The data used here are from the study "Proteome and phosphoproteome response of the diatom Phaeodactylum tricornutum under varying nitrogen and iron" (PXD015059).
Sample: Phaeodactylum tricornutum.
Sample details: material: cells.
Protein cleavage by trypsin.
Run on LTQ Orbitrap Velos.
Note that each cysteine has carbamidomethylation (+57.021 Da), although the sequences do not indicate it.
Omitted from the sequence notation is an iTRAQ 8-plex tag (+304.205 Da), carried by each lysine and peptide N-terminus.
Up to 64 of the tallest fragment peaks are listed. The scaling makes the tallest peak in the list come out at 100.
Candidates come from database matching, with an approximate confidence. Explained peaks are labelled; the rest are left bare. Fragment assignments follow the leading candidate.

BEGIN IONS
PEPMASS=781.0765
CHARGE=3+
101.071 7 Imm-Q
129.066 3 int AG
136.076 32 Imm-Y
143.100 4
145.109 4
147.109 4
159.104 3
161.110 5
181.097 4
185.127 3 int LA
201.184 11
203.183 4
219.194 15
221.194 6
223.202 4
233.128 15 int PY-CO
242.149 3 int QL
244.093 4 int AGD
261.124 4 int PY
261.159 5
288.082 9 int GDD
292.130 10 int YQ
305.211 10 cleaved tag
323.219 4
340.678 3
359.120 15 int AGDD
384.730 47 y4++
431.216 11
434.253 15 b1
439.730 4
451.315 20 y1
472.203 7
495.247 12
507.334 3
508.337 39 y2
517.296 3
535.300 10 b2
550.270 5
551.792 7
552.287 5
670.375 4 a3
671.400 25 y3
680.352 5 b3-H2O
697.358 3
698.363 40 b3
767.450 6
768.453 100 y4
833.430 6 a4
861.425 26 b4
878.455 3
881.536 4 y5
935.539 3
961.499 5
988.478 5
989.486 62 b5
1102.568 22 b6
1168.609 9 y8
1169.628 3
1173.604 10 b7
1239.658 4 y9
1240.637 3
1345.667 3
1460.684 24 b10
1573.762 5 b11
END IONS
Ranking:
1) ETYYQLAGDDLPYGK	0.99
Modifications: only the fixed ones; Elemental formula: C93[13C]14H161N23[15N]2O33; Error: -1.0 ppm; Bond coverage: 12 of 14; Source protein: Uncharacterized protein (PTTT1_LOCUS46299, A0A8J9SDS8); Location: 251-265; Neutral mass: 2340.208 Da; Stretches of unproven order: G8-D10